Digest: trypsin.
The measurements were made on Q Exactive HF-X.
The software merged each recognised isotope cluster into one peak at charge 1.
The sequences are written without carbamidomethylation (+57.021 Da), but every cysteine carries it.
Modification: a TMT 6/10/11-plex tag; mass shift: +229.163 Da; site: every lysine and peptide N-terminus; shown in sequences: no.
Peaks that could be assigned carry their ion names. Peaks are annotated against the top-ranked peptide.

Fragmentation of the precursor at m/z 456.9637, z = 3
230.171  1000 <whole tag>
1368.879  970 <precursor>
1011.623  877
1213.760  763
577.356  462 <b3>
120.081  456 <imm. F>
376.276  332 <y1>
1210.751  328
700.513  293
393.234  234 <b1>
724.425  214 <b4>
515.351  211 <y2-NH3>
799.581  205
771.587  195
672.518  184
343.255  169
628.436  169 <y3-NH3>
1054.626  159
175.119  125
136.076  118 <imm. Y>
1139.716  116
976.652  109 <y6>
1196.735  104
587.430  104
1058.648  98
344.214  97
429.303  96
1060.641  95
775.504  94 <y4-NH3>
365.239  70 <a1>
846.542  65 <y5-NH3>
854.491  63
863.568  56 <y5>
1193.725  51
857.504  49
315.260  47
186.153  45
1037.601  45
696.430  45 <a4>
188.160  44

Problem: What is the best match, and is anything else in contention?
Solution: YLAFLRK (prob. 99%)

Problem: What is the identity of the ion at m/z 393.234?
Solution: At m/z 393.234: b1, corresponding to the first residue (Y), charge 1+.

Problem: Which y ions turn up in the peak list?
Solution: y1, y5 and y6.

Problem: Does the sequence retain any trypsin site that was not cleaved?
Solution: The count is 1, after R6.

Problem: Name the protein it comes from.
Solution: Large ribosomal subunit protein uL13 (RPL13A, P40429), residues 54 to 60.